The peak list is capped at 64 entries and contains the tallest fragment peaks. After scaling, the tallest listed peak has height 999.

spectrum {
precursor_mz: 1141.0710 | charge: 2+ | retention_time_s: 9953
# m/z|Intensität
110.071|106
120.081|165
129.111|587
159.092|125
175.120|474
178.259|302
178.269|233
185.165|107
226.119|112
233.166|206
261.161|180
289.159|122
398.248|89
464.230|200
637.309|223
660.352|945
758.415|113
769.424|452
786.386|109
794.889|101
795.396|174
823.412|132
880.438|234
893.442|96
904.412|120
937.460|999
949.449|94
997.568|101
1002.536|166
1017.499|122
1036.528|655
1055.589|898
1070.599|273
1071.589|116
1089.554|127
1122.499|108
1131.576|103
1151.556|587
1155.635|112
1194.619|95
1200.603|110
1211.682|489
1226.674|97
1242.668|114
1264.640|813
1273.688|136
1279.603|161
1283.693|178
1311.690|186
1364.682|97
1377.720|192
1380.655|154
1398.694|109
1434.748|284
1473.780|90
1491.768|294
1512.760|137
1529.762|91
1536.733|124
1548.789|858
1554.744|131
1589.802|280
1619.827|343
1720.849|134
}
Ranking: {"LFANDTAGGGILDVGGYPVSMAR": "99%"}
PTMs: none
Elemental formula: C100H157N27O32S
Calculated mass: 2280.1209 Da
Precursor mass error: +2.9 ppm
Bonds covered: 15 of 22
Source protein: Probable oxidoreductase protein (RHE_PB00146, Q2K271)
Position in protein: 168-190
Species: Rhizobium etli
Annotated peaks: 120.081 is imm F, 175.120 is y1, 233.166 is a2, 261.161 is b2, 464.230 is y4, 660.352 is y6, 823.412 is y7, 880.438 is y8, 904.412 is b10, 937.460 is y9, 1017.499 is b11, 1036.528 is y10, 1151.556 is y11, 1264.640 is y12, 1377.720 is y13, 1434.748 is y14, 1491.768 is y15, 1548.789 is y16, 1619.827 is y17

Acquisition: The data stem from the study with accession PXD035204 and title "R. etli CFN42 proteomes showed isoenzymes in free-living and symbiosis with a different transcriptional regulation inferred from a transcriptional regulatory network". Organism of origin: Rhizobium etli CFN 42. The sample: strain: CFN42; material: bacteroids from root nodules; setting: symbiosis with Phaseolus vulgaris; time: 18 days post-inoculation. Cleaved with trypsin. Mass spectrometer: LTQ. Fragmentation method: HCD.